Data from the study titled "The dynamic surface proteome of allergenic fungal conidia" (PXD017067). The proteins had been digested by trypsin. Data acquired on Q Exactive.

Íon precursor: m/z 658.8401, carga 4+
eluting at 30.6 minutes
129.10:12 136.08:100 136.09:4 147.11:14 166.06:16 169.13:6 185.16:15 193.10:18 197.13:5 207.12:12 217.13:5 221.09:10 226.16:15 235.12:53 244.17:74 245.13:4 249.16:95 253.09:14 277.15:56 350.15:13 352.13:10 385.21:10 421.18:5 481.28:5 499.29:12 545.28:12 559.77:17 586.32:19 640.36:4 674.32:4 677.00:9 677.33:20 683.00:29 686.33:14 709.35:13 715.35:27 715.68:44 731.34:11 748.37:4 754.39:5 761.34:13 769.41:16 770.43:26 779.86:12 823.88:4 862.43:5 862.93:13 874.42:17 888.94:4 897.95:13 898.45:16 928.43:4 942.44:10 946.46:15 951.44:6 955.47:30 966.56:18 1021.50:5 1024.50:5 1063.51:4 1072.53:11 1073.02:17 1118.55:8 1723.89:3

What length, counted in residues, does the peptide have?
The peptide has 25 residues.

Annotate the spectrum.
[(147.11, "y1+"), (244.17, "y2+"), (499.29, "y5+"), (586.32, "y6+"), (754.39, "y15++"), (862.43, "y17++"), (897.95, "y18++"), (955.47, "y19++"), (683.00, "y20+++"), (1072.53, "y21++"), (715.35, "y21+++"), (748.37, "y22+++"), (277.15, "b2+"), (129.10, "y1-H2O+"), (226.16, "y2-H2O+"), (481.28, "y5-H2O+"), (951.44, "y10-H2O+"), (888.94, "y18-H2O++"), (946.46, "y19-H2O++"), (1063.51, "y21-H2O++"), (249.16, "a2+"), (169.13, "internal VP-CO"), (197.13, "internal VP"), (207.12, "internal PH-CO"), (235.12, "internal PH"), (253.09, "internal HD"), (350.15, "internal PHD"), (421.18, "internal PHDA"), (136.08, "Y immonium"), (715.68, "y21+++ iso1"), (898.45, "y18++ iso1"), (1073.02, "y21++ iso1")]

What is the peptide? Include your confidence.
  IYLVPHDASETARPINGPDSPGTPK: 99%

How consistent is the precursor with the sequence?
With a calculated m/z of 658.8396, the error comes to +0.8 ppm.